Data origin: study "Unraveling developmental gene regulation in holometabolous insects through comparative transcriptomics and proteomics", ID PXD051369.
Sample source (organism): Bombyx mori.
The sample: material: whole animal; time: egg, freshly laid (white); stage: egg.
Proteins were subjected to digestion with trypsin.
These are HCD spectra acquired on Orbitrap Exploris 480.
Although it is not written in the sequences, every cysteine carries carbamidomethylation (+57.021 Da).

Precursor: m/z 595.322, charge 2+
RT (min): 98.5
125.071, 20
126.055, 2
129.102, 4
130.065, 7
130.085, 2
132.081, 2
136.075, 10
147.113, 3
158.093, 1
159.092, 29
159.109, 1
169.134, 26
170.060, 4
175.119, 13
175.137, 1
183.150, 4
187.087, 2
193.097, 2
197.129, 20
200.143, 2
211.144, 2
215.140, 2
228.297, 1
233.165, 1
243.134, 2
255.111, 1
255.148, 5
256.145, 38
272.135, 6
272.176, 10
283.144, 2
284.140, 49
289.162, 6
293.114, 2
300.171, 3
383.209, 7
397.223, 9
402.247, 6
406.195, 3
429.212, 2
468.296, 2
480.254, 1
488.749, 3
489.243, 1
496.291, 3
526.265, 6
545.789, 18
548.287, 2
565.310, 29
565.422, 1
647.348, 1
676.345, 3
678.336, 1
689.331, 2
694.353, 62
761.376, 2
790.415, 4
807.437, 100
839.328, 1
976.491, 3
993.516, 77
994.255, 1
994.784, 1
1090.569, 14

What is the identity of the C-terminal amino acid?
Arginine, i.e. R.

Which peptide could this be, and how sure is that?
VPWLEYINR, secure

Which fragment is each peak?
136.075 = imm(Y), 158.093 = y1-17, 159.092 = imm(W), 169.134 = a2, 175.119 = y1, 197.129 = b2, 215.140 = LE-28 internal, 243.134 = LE internal, 256.145 = PW-28 internal, 272.135 = y2-17, 272.176 = WL-28 internal, 284.140 = PW internal, 289.162 = y2, 293.114 = EY internal, 300.171 = WL internal, 383.209 = b3, 397.223 = PWL internal, 402.247 = y3, 406.195 = LEY internal, 429.212 = WLE internal, 468.296 = a4, 488.749 = y7-17^2, 496.291 = b4, 526.265 = PWLE internal, 545.789 = y8^2, 548.287 = y4-17, 565.310 = y4, 676.345 = y5-18, 689.331 = PWLEY internal, 694.353 = y5, 790.415 = y6-17, 807.437 = y6, 976.491 = y7-17, 993.516 = y7, 1090.569 = y8

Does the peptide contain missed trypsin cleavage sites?
No site was missed.